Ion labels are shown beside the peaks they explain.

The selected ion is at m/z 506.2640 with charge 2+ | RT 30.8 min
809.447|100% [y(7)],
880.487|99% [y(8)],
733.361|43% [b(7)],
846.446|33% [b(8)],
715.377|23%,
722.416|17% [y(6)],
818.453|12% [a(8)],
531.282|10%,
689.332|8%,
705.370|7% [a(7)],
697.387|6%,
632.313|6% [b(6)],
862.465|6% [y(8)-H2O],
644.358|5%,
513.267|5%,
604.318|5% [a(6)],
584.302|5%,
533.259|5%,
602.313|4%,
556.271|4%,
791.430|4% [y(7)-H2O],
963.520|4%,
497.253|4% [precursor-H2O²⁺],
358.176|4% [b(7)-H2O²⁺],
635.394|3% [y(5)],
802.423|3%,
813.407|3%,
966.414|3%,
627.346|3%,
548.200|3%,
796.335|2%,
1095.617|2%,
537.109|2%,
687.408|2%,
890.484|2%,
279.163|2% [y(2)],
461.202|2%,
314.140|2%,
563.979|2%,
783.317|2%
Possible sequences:
#1 MASSRVTLF (prob. 99%)
PTMs: none; Chemical formula: C44H74N12O13S; Mass error: -8.3 ppm; Intensity explained: 75%; Backbone bonds with an ion: 7 of 8; Protein: Ribosome biogenesis protein BMS1 homolog (BMS1, Q14692); Protein positions: 387-395; Neutral mass: 1010.513 Da; Stretches of unproven order: R5-V6

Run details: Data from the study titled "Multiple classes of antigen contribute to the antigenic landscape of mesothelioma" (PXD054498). The material is from Homo sapiens. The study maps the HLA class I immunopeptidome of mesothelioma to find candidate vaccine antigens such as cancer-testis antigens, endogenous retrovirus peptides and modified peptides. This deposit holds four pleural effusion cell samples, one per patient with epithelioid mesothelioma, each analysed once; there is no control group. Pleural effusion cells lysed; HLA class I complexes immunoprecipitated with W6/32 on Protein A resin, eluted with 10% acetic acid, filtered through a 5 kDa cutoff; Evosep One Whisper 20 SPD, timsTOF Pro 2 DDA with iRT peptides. Recorded for this sample: material: pleural effusion cells; clinical group: epithelioid malignant pleural mesothelioma; extract: HLA class I peptides (W6/32 immunoprecipitation). Undigested sample; no protease applied. MS/MS acquired on Bruker Daltonics timsTOF series.